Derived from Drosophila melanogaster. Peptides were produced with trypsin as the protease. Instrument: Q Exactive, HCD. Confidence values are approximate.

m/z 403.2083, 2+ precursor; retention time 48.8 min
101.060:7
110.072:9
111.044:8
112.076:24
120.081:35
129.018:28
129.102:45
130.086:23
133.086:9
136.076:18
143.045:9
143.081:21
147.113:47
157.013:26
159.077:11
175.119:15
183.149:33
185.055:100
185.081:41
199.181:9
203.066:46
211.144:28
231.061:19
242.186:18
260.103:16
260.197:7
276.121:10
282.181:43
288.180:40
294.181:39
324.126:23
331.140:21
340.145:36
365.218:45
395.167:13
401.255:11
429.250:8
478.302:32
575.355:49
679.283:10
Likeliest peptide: DDPLAFK (confidence 99%)
Modified residues: none; Cleavages seen: 5 of 6; Protein: Nucleolar MIF4G domain-containing protein 1 homolog (CG9004, Q9W020); Residues: 510-516; Precursor neutral mass: 804.402 Da; Stretches of unproven order: none
Ions assigned: immonium F at 120.081, y1-H2O at 129.102, y1-NH3 at 130.086, y1 at 147.113, a2 at 203.066, b2 at 231.061, int(PLA) at 282.181, y5²⁺ at 288.180, y2 at 294.181, y3 at 365.218, int(PLAF) at 429.250, y4 at 478.302, y5 at 575.355